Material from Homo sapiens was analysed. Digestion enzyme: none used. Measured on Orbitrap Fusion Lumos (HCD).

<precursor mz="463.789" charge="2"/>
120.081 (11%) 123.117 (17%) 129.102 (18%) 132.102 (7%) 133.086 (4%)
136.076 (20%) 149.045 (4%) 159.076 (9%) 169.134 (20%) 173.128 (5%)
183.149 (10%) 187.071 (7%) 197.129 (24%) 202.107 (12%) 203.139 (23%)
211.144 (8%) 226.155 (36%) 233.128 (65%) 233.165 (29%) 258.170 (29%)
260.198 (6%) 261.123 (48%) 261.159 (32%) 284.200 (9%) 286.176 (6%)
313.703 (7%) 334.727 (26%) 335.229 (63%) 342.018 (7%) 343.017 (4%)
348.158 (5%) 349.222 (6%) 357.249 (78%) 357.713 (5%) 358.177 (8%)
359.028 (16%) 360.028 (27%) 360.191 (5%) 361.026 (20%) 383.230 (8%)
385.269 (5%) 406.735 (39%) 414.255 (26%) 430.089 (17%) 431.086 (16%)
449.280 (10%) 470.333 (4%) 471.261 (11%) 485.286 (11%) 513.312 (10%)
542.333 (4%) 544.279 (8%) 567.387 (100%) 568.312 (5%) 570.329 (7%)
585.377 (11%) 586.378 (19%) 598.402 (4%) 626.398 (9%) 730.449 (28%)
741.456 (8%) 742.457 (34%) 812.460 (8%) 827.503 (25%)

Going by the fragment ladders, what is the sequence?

At charge 2+, a precursor m/z of 463.789 gives a neutral mass of 925.563 Da.

y ladder, starting at 19.018 for water plus a proton, read from the C-terminus:
y1 132.102: +113.084 = L/I
y2 260.198: +128.096 = K
y3 357.249: +97.051 = P
y4 470.333: +113.084 = L/I
y5 567.387: +97.054 = P
y6 730.449: +163.062 = Y
y7 827.503: +97.054 = P
Subtracting the last y ion from MH+: 99.07 = V

b-ion ladder, read starting at the N-terminus, from a single proton (1.007):
b2 197.129: +196.122 = a mass that would fit P + V
b3 360.191: +163.062 = Y
b5 570.329: +210.138 = a mass that would fit L/I + P
From the last b ion to the whole peptide (MH+ - H2O): 338.23 = a gap, not read here

VPYPLPKI, calculated mass 925.564 Da, is the peptide that was matched. The mass differences alone cannot distinguish L from I.

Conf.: 99%
What each peak is:
- 132.102: y1
- 260.198: y2
- 357.249: y3
- 470.333: y4
- 567.387: y5
- 284.200: y5++
- 730.449: y6
- 827.503: y7
- 414.255: y7++
- 197.129: b2
- 360.191: b3
- 570.329: b5
- 169.134: a2
- 542.333: a5
- 358.177: int. PYP
- 471.261: int. PYPL
- 568.312: int. PYPLP
- 136.076: immonium Y